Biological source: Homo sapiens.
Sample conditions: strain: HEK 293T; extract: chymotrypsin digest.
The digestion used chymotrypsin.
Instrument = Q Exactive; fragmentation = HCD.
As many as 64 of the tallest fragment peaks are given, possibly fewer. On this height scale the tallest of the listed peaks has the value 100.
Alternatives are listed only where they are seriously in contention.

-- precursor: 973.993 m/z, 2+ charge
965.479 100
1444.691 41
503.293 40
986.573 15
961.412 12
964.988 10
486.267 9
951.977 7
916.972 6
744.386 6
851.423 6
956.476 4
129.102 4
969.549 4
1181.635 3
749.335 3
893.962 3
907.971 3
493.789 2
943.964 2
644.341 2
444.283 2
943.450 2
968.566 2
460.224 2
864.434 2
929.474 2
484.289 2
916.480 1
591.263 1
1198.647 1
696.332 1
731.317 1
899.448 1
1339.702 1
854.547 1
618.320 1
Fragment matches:
965.479 precursor-NH3^2+
1444.691 b13
503.293 y4
986.573 y8
961.412 b9
964.988 precursor-H2O^2+
486.267 y4-NH3
744.386 y13^2+
851.423 b15^2+
969.549 y8-NH3
1181.635 y10-NH3
749.335 b7
907.971 b16^2+
493.789 y8^2+
968.566 y8-H2O
460.224 b4
864.434 y15-NH3^2+
929.474 y16-H2O^2+
484.289 int(DVRI)
591.263 b5
1198.647 y10
731.317 b7-H2O
899.448 b16-NH3^2+
1339.702 y12-NH3
618.320 y5
What it could be:
- AMKEMGTPDVRIDTRLN, probability 0.99
Mods: none
Formula: C80H139N25O27S2
Matched intensity: 88%
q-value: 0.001
Measured neutral mass: 1945.971 Da
Peptide ends: one end was not made by the enzyme
Residues whose order the peaks leave open: A1-E4, G6-T7, P8-D9, V10-I12, T14-R15